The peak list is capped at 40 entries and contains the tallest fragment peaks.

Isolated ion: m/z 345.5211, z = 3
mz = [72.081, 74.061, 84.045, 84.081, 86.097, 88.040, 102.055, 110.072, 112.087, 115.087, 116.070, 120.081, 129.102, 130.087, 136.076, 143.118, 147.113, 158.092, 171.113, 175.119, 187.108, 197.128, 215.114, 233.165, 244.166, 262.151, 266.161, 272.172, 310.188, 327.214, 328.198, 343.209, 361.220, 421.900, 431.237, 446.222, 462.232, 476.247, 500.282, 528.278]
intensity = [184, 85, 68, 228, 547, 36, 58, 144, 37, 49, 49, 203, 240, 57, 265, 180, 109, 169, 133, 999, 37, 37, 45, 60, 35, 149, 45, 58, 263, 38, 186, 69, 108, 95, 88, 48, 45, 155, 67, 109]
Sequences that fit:
1) TKESLDVSR: confident, 99%
Elemental formula: C42H75N13O17
Calculated mass: 1033.5404 Da
Error: +1.0 ppm
Explained intensity: 53%
Backbone bonds with an ion: 5 of 8
Protein: Prolyl 3-hydroxylase 1 (P3H1, Q32P28)
Protein positions: 436-444
Precursor neutral mass: 1033.541 Da
Residues whose order the peaks leave open: T1-S4
Explained peaks:
y(1): 175.12
Imm-L/I: 86.10
Imm-K-NH3: 84.08
Imm-V: 72.08
y(1)-NH3: 158.09
y(4): 476.25
y(2): 262.15
y(3): 361.22
a(1): 74.06
y(3)-H2O: 343.21
Imm-E-H2O: 84.05
Imm-E: 102.06
b(4): 446.22
VS internal: 187.11
Imm-R-NH3: 112.09
Imm-D: 88.04

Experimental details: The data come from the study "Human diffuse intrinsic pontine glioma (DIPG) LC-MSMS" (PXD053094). The sample is from Homo sapiens. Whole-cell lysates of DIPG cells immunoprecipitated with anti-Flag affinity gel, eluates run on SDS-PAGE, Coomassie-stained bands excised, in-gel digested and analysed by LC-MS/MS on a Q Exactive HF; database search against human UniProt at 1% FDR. The digesting enzyme was trypsin. Fragmentation: HCD; instrument: Q Exactive HF.